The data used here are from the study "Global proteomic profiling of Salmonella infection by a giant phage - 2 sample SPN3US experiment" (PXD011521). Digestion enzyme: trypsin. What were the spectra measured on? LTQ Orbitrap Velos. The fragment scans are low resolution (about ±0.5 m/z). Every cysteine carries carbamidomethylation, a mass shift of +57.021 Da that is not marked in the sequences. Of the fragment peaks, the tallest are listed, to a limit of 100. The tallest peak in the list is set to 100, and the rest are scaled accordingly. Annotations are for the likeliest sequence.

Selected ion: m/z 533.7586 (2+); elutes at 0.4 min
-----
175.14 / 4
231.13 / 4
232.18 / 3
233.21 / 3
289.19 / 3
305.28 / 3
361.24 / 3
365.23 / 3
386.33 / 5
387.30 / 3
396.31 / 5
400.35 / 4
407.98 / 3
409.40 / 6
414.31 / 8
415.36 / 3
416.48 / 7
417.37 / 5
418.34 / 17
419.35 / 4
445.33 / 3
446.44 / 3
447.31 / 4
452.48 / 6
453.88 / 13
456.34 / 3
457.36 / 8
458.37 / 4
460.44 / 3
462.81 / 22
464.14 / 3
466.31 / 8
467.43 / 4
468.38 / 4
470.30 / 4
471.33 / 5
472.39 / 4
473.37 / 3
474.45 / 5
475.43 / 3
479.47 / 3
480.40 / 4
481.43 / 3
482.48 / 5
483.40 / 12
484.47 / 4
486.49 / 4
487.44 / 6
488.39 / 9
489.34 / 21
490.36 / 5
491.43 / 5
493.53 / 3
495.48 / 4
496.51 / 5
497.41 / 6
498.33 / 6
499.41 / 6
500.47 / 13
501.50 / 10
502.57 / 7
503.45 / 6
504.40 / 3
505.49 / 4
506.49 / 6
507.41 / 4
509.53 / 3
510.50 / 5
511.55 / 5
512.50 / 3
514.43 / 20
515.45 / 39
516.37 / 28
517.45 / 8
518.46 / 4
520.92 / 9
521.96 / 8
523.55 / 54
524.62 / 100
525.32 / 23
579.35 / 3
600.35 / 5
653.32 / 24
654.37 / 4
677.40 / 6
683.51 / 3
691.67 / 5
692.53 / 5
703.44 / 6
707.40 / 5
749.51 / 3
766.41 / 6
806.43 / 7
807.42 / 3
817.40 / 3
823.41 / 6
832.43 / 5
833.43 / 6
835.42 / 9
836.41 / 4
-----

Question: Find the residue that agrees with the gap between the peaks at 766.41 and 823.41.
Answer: Observed difference: 57.00. Matching residue: glycine (G). Residue mass: 57.02.

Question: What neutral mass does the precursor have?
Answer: From (m/z − 1.00728) × 2 we get 1065.503 Da.

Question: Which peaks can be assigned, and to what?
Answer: y1 175.14 | y3 361.24 | b5-H2O 396.31 | b5 414.31 | y8-H2O^2 453.88 | y8^2 462.81 | y9-H2O^2 489.34 | parent-H2O^2 524.62 | y5 653.32 | y5 13C 654.37 | y6 766.41 | b8-H2O 817.40 | y7 823.41 | b8 835.42 | b8 13C 836.41

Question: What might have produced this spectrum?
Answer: AATGIEYEGR [99%]

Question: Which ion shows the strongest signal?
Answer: The peak at m/z 524.62 is assigned to parent-H2O^2, which represents the whole peptide after loss of water.

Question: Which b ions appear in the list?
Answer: b5 and b8.

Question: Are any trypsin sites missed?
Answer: No site was missed.

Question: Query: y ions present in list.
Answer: y1, y3, y5, y6, y7 and y8.